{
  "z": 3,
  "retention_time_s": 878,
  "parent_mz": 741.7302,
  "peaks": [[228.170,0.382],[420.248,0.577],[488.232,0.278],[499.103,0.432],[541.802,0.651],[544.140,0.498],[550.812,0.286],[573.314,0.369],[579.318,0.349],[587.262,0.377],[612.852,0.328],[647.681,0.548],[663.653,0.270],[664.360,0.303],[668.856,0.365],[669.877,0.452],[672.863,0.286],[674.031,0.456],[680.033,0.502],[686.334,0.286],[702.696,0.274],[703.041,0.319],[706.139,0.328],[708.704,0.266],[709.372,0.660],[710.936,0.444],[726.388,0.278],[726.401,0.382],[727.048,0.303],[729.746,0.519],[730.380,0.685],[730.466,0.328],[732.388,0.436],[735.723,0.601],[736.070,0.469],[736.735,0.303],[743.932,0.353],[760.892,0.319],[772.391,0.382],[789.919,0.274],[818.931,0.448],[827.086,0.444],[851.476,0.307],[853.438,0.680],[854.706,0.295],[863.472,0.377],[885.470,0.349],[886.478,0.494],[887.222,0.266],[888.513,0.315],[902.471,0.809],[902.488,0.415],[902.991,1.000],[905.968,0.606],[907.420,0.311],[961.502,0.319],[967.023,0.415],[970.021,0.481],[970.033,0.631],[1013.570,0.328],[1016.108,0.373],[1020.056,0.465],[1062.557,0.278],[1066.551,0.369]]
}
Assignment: GQVKSSGQLKSGGSAFGQVKSSV, 90%
Error: +1.5 ppm
Share of listed intensity explained: 32%
Bond coverage: 11 of 22
Precursor neutral mass: 2222.169 Da
Fragment ions: 420.248 is y(4) | 541.802 is b(11)-H2O^2+ | 550.812 is b(11)^2+ | 579.318 is b(12)^2+ | 680.033 is y(21)^3+ | 726.401 is y(15)^2+ | 735.723 is p-H2O^3+ | 772.391 is b(8) | 818.931 is y(17)^2+ | 851.476 is y(8) | 853.438 is y(18)-H2O^2+ | 885.470 is b(9) | 902.471 is b(19)^2+ | 905.968 is y(19)^2+ | 961.502 is y(20)-NH3^2+ | 970.021 is y(20)^2+ | 1013.570 is b(10) | 1066.551 is y(11)

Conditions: Source species: Mus musculus. Sample details: material: muscle; extract: endogenous peptide extract. Protease digestion: not performed. MS used: timsTOF HT.